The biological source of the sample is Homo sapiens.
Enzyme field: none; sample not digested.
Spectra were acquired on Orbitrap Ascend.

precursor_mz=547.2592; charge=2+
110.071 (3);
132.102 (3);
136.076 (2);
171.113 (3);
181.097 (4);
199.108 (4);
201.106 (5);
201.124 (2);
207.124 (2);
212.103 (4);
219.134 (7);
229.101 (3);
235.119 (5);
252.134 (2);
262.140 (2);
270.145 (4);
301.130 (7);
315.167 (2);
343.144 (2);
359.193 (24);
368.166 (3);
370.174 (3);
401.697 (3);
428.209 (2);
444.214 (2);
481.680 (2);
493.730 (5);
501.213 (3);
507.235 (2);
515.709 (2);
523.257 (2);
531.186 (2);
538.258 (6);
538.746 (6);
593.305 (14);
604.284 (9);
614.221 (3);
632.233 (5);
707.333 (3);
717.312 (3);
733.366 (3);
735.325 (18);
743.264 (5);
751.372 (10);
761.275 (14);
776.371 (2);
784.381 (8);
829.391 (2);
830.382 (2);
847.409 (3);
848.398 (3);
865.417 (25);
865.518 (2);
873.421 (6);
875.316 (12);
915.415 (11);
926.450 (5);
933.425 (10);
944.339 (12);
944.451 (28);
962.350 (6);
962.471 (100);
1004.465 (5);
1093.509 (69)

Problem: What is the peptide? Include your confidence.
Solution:
1. MPNGTPHPTAA - high, 99%

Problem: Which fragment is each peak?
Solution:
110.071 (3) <immonium H>;
132.102 (3) <none>;
136.076 (2) <none>;
171.113 (3) <int(TP-CO)>;
181.097 (4) <int(TP-H2O)>;
199.108 (4) <int(TP)>;
201.106 (5) <a2>;
201.124 (2) <none>;
207.124 (2) <int(PH-CO)>;
212.103 (4) <int(PN)>;
219.134 (7) <none>;
229.101 (3) <b2>;
235.119 (5) <int(PH)>;
252.134 (2) <int(PTA-H2O)>;
262.140 (2) <y3>;
270.145 (4) <int(PTA)>;
301.130 (7) <none>;
315.167 (2) <none>;
343.144 (2) <b3>;
359.193 (24) <y4>;
368.166 (3) <b7 2+>;
370.174 (3) <int(PNGT)>;
401.697 (3) <none>;
428.209 (2) <none>;
444.214 (2) <none>;
481.680 (2) <none>;
493.730 (5) <b10-H2O 2+>;
501.213 (3) <b5>;
507.235 (2) <none>;
515.709 (2) <none>;
523.257 (2) <none>;
531.186 (2) <none>;
538.258 (6) <p-H2O 2+>;
538.746 (6) <p-NH3 2+>;
593.305 (14) <y6>;
604.284 (9) <int(PNGTPH)>;
614.221 (3) <none>;
632.233 (5) <none>;
707.333 (3) <a7>;
717.312 (3) <b7-H2O>;
733.366 (3) <y8-H2O>;
735.325 (18) <b7>;
743.264 (5) <none>;
751.372 (10) <y8>;
761.275 (14) <none>;
776.371 (2) <none>;
784.381 (8) <none>;
829.391 (2) <none>;
830.382 (2) <none>;
847.409 (3) <y9-H2O>;
848.398 (3) <y9-NH3>;
865.417 (25) <y9>;
865.518 (2) <none>;
873.421 (6) <none>;
875.316 (12) <none>;
915.415 (11) <b9-H2O>;
926.450 (5) <none>;
933.425 (10) <b9>;
944.339 (12) <none>;
944.451 (28) <none>;
962.350 (6) <none>;
962.471 (100) <y10>;
1004.465 (5) <b10>;
1093.509 (69) <p>
Another precursor seems to contribute: YHDDTENSL, charge 2, m/z 547.23; its peaks: 132.102 y1, 219.134 y2, 301.130 b2, 531.186 b4, 632.233 b5, 761.275 b6, 875.316 b7, 962.350 b8